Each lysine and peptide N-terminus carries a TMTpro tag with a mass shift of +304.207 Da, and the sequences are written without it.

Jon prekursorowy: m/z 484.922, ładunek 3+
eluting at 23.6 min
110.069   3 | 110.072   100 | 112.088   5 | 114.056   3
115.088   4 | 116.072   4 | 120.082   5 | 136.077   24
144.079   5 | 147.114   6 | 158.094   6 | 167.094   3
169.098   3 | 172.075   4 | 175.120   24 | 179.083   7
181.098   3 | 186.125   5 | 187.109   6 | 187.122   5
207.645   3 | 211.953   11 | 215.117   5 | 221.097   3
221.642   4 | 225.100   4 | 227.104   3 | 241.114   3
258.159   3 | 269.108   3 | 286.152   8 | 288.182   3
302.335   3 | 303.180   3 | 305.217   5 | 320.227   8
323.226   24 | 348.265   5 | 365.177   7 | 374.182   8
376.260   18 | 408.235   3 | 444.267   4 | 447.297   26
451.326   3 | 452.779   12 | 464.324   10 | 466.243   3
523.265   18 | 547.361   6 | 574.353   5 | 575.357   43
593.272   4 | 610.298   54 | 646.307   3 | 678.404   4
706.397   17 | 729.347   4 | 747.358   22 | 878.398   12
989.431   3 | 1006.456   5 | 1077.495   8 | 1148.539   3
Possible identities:
  AAQMHSGYQR (confidence 99%)
Calculated monoisotopic mass: 1451.7264 Da | From protein: RNA-binding protein 14 (Rbm14, Q8C2Q3) | Position in protein: 658-667 | Species: Mus musculus | Observed mass: 1451.744 Da | Stretches of unproven order: none
Marked peaks: 110.072 -> immonium H, 112.088 -> immonium R-NH3, 136.077 -> immonium Y, 158.094 -> y(1)-NH3, 175.120 -> y(1), 225.100 -> int. HS, 241.114 -> int. MH-CO, 269.108 -> int. MH, 286.152 -> y(2)-NH3, 303.180 -> y(2), 305.217 -> whole tag, 365.177 -> y(6)-H2O(2+), 374.182 -> y(6)(2+), 466.243 -> y(3), 523.265 -> y(4), 547.361 -> a(3), 593.272 -> y(5)-NH3, 610.298 -> y(5), 706.397 -> b(4), 729.347 -> y(6)-H2O, 747.358 -> y(6), 878.398 -> y(7), 989.431 -> y(8)-NH3, 1006.456 -> y(8), 1077.495 -> y(9)

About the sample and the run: Source organism: Mus musculus. The sample: material: whole brain. Cleaved with trypsin. Instrument and fragmentation method: Q Exactive HF-X, HCD.